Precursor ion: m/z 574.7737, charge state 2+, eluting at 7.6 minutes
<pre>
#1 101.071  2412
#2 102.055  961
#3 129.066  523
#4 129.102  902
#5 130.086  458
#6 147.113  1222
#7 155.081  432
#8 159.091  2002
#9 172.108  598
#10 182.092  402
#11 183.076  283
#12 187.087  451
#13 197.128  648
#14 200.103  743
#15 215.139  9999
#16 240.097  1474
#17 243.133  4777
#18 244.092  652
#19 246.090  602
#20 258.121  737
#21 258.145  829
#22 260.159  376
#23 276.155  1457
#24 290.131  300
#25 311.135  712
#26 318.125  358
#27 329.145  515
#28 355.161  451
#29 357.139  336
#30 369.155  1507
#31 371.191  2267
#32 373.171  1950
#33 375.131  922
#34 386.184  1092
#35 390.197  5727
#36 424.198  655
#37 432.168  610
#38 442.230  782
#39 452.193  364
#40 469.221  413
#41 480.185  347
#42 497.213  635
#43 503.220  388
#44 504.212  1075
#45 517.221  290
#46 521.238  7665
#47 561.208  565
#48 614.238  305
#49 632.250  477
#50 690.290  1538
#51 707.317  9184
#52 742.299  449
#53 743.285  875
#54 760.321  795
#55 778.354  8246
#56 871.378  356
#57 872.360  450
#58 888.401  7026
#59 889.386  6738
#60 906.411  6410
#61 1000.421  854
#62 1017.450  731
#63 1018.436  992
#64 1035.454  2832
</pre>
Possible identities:
1. LEQAWMNEK (99%)
PTMs: none | Chemical formula: C50H77N13O16S | Theoretical neutral mass: 1147.5332 Da | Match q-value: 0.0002 | Observed mass: 1147.533 Da
Matched peaks:
<pre>
#1 101.071  2412 (immonium Q)
#2 102.055  961 (immonium E)
#3 129.066  523 (unassigned)
#4 129.102  902 (y1-H2O)
#5 130.086  458 (y1-NH3)
#6 147.113  1222 (y1)
#7 155.081  432 (unassigned)
#8 159.091  2002 (immonium W)
#9 172.108  598 (int. QA-CO)
#10 182.092  402 (unassigned)
#11 183.076  283 (unassigned)
#12 187.087  451 (unassigned)
#13 197.128  648 (unassigned)
#14 200.103  743 (int. QA)
#15 215.139  9999 (a2)
#16 240.097  1474 (unassigned)
#17 243.133  4777 (b2)
#18 244.092  652 (int. NE)
#19 246.090  602 (int. MN)
#20 258.121  737 (unassigned)
#21 258.145  829 (y2-H2O)
#22 260.159  376 (unassigned)
#23 276.155  1457 (y2)
#24 290.131  300 (int. WM-CO)
#25 311.135  712 (int. EQA-H2O)
#26 318.125  358 (int. WM)
#27 329.145  515 (int. EQA)
#28 355.161  451 (unassigned)
#29 357.139  336 (unassigned)
#30 369.155  1507 (unassigned)
#31 371.191  2267 (b3)
#32 373.171  1950 (y3-NH3)
#33 375.131  922 (int. MNE)
#34 386.184  1092 (int. QAW)
#35 390.197  5727 (y3)
#36 424.198  655 (unassigned)
#37 432.168  610 (int. WMN)
#38 442.230  782 (b4)
#39 452.193  364 (unassigned)
#40 469.221  413 (unassigned)
#41 480.185  347 (unassigned)
#42 497.213  635 (unassigned)
#43 503.220  388 (unassigned)
#44 504.212  1075 (y4-NH3)
#45 517.221  290 (int. QAWM)
#46 521.238  7665 (y4)
#47 561.208  565 (int. WMNE)
#48 614.238  305 (unassigned)
#49 632.250  477 (unassigned)
#50 690.290  1538 (y5-NH3)
#51 707.317  9184 (y5)
#52 742.299  449 (unassigned)
#53 743.285  875 (unassigned)
#54 760.321  795 (unassigned)
#55 778.354  8246 (y6)
#56 871.378  356 (unassigned)
#57 872.360  450 (unassigned)
#58 888.401  7026 (y7-H2O)
#59 889.386  6738 (y7-NH3)
#60 906.411  6410 (y7)
#61 1000.421  854 (unassigned)
#62 1017.450  731 (y8-H2O)
#63 1018.436  992 (y8-NH3)
#64 1035.454  2832 (y8)
</pre>

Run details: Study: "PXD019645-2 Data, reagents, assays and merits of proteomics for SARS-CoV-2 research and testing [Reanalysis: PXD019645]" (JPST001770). The protease here was trypsin. MS used: Orbitrap Fusion Lumos.